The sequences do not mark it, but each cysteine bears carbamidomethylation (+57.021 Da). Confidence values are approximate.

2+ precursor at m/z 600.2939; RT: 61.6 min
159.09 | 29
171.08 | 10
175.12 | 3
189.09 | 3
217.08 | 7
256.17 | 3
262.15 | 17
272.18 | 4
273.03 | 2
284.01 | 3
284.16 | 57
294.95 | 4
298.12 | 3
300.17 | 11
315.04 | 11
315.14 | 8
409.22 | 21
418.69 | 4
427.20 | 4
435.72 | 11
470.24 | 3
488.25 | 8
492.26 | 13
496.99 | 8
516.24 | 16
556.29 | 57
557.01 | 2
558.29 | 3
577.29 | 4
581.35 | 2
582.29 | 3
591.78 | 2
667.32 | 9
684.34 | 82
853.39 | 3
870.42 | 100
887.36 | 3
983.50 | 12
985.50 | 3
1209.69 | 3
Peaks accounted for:
175.12 → y1 +R
262.15 → y2 +S
409.22 → y3 +F
556.29 → y4 +F
684.34 → y5 +Q
870.42 → y6 +W
435.72 → y6++
983.50 → y7 +I
492.26 → y7++
217.08 → b2 +[Acetyl]-SS
516.24 → b4 +IW
667.32 → y5-NH3
853.39 → y6-NH3
427.20 → y6-NH3++
189.09 → a2
488.25 → a4
591.78 → prec-NH3++
272.18 → int IW-CO
300.17 → int IW
315.14 → int WQ
159.09 → W immonium
Call: [Acetyl]-SSIWQFFSR
Estimated confidence: 0.99
Alternatives: none
Mods: acetylation on the N-terminus
Precursor error: -3.2 ppm
Matched intensity: 76%
Backbone bonds with an ion: 7 of 8
Source protein: C-Jun-amino-terminal kinase-interacting protein 4 (SPAG9, O60271)
Observed mass: 1198.573 Da

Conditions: Organism of origin: Homo sapiens. Protease used: trypsin. Spectra were acquired by HCD fragmentation.